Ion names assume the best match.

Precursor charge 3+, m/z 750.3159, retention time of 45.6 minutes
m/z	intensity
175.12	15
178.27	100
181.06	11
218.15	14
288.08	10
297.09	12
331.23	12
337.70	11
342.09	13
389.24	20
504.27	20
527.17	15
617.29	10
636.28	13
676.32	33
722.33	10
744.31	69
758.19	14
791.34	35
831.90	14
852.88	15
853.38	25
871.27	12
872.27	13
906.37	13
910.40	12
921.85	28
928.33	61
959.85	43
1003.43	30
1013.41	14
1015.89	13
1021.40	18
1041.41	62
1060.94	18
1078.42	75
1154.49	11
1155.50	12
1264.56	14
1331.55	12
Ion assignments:
m/z 288.08: int(GDD)
m/z 342.09: b3-NH3
m/z 389.24: y3
m/z 504.27: y4
m/z 527.17: b5-H2O
m/z 676.32: y6
m/z 744.31: precursor-H2O^3+
m/z 791.34: y7
m/z 852.88: y15^2+
m/z 853.38: y15^2+ isotope
m/z 906.37: y8
m/z 910.40: y16^2+
m/z 921.85: b17-H2O^2+
m/z 928.33: b8-NH3
m/z 1003.43: y18^2+
m/z 1021.40: y9
m/z 1041.41: b9-NH3
m/z 1060.94: y19^2+
m/z 1078.42: y10
m/z 1154.49: b10-NH3
m/z 1155.50: b10-NH3 isotope
First choice: QDDADERDLLGDDDGDDLEK, 99%
PTMs: none
Molecular formula: C88H137N25O44
Mass error: +0.3 ppm
From protein: DNA replication licensing factor MCM3 (MCM3, P24279)
Protein positions: 60-79
Precursor neutral mass: 2247.926 Da
Termini: one end was not made by the enzyme
Order taken from the database: D3-A4, E6-L10, G15-D16, L18-K20

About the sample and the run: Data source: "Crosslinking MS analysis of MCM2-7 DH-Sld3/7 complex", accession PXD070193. Sample organism: Saccharomyces cerevisiae. Sample details: run type: fraction series; material: purified MCM2-7 double hexamer-Sld3/Sld7 protein complex; treatment: BS3 crosslinking; dose: 5 mM BS3; extract: tryptic peptides, size exclusion enriched crosslinked peptides; fraction: SEC fraction 9. The proteins were cleaved with trypsin. The instrument used was Orbitrap Fusion Lumos.